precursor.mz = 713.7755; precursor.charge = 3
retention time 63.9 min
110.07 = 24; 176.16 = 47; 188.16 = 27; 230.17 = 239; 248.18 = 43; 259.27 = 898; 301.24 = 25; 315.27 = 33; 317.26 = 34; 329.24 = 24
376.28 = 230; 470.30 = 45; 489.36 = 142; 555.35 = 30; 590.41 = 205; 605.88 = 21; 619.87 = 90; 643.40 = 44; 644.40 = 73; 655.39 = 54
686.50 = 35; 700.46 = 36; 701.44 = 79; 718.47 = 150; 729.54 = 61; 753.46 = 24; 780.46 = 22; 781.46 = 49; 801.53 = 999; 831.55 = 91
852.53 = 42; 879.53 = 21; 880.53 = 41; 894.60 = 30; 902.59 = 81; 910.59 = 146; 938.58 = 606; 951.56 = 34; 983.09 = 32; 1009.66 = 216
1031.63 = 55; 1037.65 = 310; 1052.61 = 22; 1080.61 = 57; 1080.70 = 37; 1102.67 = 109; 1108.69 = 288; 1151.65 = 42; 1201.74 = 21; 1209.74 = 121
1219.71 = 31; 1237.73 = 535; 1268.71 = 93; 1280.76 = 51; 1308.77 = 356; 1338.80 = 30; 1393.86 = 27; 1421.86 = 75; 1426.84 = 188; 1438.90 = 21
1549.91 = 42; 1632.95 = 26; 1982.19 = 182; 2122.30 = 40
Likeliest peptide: (tmt)-VK(tmt)DHVAEALQTLK(tmt) [99%]
Molecular formula: C88[13C]12H170N21[15N]3O26 | Monoisotopic mass: 2138.3032 Da | Error: +0.7 ppm | Share of listed intensity explained: 68% | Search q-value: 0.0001 | Source protein: Peroxiredoxin Bcp (ygaF, Q796Y8) | Protein's organism: Bacillus subtilis | Order not shown by the fragments: none
Ions assigned:
- b3, 801.53
- b4, 938.58
- b7, 1237.73
- b8, 1308.77
- b5, 1037.65
- b6, 1108.69
- tag ion, 230.17
- y1, 376.28
- a5, 1009.66
- y3, 590.41
- y4, 718.47
- a4, 910.59
- y2, 489.36
- a7, 1209.74
- y8, 1102.67
- y5, 831.55
- y6, 902.59
- y4-NH3, 701.44
- b9, 1421.86
- y7, 1031.63
- b10, 1549.91
- a6, 1080.70
- y4-H2O, 700.46
- b2, 686.50
- b7-H2O, 1219.71
- y10, 1338.80
- a9, 1393.86
- b11-H2O, 1632.95
- a1, 301.24
- immonium H, 110.07
- b1, 329.24
- y9, 1201.74

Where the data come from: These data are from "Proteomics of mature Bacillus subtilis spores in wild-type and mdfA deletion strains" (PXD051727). The sample originates from Bacillus subtilis PY79. Experimental condition: strain: PY79; material: mature spores; extract: high pH reversed-phase peptide fraction; fraction: 6. Protein cleavage by trypsin. The spectra were recorded on Orbitrap Fusion.